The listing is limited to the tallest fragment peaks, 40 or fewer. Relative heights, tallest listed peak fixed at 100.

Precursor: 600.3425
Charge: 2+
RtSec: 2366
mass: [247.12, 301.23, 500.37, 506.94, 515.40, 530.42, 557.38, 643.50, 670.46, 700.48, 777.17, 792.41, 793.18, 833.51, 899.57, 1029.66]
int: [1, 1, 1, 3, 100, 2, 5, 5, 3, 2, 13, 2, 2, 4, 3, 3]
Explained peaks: y3 +GPK at 301.23 | y5 +AQ at 500.37 | y6 +G at 557.38 | y7 +I at 670.46 | y8 +Y at 833.51 | y10 +PV at 1029.66 | y10++ at 515.40 | b5 at 530.42 | b6 +I at 643.50 | b7 +G at 700.48 | b9 +AQ at 899.57
Possible peptides:
1) GIPVYIGAQGPK | 0.99
PTMs: none
Chemical formula: C56H90N14O15
Mass error: -0.5 ppm
Bond coverage: 6 of 11
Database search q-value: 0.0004
Neutral mass: 1198.670 Da
Stretches of unproven order: G1-I2, P3-V4, A8-Q9, G10-K12

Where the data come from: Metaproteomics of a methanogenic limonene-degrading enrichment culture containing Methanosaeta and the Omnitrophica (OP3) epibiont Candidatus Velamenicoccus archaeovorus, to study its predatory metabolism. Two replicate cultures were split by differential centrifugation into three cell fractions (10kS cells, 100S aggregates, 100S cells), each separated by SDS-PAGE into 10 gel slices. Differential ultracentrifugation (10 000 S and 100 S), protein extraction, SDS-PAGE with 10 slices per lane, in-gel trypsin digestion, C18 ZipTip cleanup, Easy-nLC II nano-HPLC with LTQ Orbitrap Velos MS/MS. Experimental condition: run type: fraction series; organism: Methanosaeta and Candidatus Velamenicoccus archaeovorus (enrichment culture); material: cells; medium: methanogenic medium with limonene as carbon source; fraction: gel slice 10. Peptides were produced with trypsin as the protease. Acquired on LTQ Orbitrap Velos with CID. Expect fragment mass errors of up to 0.5 m/z.